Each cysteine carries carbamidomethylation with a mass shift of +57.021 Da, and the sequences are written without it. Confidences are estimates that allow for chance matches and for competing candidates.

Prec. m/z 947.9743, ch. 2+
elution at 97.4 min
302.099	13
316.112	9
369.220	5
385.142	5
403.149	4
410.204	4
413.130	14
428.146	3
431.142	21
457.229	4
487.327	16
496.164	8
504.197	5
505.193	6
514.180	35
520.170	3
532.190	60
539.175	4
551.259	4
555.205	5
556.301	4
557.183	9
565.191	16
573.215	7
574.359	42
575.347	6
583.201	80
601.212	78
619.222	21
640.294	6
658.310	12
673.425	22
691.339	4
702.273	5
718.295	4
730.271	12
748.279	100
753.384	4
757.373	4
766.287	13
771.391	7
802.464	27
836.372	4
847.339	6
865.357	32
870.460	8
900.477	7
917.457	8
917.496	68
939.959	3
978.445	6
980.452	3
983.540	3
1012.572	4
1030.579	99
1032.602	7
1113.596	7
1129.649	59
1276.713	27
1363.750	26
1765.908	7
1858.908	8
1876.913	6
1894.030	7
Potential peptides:
- [Acetyl]-SGEDTSFVIDEVSNIIK - 0.99
Formula: C82H131N19O32 | Share of listed intensity explained: 74% | Backbone bonds with an ion: 12 of 16 | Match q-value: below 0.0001 | Measured neutral mass: 1893.934 Da
Assigned peaks:
- 302.099: int. GED
- 316.112: b3
- 403.149: a4
- 413.130: b4-H2O
- 431.142: b4
- 457.229: int. VIDE
- 487.327: y4
- 504.197: a5
- 514.180: b5-H2O
- 532.190: b5
- 574.359: y5
- 601.212: b6-H2O
- 619.222: b6
- 673.425: y6
- 748.279: b7-H2O
- 766.287: b7
- 802.464: y7
- 847.339: b8-H2O
- 865.357: b8
- 900.477: y8-NH3
- 917.496: y8
- 978.445: b9
- 1012.572: y9-H2O
- 1030.579: y9
- 1129.649: y10
- 1276.713: y11
- 1363.750: y12
- 1765.908: y16

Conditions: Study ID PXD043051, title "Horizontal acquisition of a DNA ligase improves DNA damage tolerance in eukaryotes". The sample was taken from Adineta vaga. The sample: material: whole animal soluble protein extract. For digestion, trypsin was used. MS used: timsTOF Pro.